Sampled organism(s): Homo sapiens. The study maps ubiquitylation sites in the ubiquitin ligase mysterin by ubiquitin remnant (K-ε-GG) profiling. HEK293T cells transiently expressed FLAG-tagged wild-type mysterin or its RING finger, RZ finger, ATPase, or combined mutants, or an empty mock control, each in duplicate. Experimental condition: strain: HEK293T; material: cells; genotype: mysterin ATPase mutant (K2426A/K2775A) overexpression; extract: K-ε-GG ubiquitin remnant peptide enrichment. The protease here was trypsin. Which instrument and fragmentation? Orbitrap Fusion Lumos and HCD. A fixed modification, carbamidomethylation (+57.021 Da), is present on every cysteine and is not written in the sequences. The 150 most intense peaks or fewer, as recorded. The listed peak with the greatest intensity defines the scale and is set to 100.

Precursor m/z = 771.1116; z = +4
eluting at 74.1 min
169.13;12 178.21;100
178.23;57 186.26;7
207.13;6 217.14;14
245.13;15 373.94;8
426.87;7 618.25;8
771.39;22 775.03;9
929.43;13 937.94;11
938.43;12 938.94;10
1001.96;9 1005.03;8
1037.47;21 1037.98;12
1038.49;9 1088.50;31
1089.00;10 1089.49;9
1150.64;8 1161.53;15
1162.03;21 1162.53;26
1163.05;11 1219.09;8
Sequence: LMAAMEIFTAQQQEDIK[+114.0429]DEDEREAR (about even, 60%)
Peaks accounted for:
ion	m/z
a2	217.14
b2	245.13
y15^2+	1001.96
y16^2+	1037.47
y16^2+ isotope	1037.98
y16^2+ 2nd isotope	1038.49
y18^2+	1161.53
y18^2+ isotope	1162.03
y18^2+ 2nd isotope	1162.53